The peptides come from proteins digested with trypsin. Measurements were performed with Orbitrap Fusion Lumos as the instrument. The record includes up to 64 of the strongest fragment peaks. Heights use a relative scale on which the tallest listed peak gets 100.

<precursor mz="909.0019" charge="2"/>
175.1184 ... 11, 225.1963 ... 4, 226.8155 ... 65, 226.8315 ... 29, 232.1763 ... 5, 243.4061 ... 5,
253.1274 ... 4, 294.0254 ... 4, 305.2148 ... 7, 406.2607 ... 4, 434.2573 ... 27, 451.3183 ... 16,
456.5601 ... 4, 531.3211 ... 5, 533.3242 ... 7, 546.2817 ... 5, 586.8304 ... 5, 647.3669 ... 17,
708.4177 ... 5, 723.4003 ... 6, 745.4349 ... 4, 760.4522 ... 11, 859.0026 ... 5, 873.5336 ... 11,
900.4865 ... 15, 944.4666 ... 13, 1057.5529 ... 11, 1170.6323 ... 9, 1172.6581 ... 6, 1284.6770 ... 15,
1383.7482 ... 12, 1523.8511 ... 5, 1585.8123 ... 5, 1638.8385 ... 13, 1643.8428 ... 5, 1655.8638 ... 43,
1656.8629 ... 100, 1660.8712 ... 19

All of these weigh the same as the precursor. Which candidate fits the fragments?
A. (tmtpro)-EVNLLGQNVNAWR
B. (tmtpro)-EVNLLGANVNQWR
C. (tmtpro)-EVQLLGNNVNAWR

A, which is (tmtpro)-EVNLLGQNVNAWR. Count of matched b and y ions: 13 for A, 11 for B and 7 for C.

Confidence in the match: 99%
Marked peaks: y1 at 175.1184 | intact tag at 305.2148 | a1 at 406.2607 | b1 at 434.2573 | b2 at 533.3242 | y4 at 546.2817 | b3 at 647.3669 | b4 at 760.4522 | b5 at 873.5336 | prec-NH3²⁺ at 900.4865 | y8 at 944.4666 | y9 at 1057.5529 | y10 at 1170.6323 | b8 at 1172.6581 | y11 at 1284.6770 | y12 at 1383.7482